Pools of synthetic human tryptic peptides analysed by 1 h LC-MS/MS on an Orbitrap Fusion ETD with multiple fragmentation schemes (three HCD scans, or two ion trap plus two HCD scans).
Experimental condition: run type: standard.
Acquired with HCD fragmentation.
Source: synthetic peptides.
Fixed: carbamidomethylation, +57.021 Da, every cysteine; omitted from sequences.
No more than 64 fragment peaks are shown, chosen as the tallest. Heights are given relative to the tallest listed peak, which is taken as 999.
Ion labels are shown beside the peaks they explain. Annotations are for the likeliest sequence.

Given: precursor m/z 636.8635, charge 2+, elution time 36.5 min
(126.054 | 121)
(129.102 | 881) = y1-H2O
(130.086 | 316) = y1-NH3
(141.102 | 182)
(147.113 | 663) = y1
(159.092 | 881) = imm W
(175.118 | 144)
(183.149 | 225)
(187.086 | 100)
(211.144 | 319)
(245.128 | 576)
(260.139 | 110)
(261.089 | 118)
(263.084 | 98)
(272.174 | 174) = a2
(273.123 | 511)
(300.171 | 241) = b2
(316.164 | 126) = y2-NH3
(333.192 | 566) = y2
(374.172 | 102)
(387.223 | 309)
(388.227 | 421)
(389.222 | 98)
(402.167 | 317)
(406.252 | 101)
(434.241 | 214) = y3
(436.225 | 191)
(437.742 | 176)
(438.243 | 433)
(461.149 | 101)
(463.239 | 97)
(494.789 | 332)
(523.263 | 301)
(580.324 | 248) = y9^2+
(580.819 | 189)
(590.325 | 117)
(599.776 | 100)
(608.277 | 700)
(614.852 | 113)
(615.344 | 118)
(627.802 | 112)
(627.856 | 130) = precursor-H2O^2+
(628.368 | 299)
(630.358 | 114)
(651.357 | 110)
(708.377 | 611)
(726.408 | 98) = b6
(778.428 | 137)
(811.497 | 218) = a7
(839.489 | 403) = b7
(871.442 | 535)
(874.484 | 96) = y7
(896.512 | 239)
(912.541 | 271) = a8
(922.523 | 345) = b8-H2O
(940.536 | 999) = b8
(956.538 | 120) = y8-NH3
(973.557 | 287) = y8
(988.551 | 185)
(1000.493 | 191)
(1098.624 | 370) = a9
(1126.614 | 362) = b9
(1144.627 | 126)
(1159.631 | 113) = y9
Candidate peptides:
- LWVRNGLTWK | 99%
Modifications: none
Mass error: -1.1 ppm
Explained intensity: 46%
Bonds covered: 7 of 9
Residues the ladder does not order: R4-G6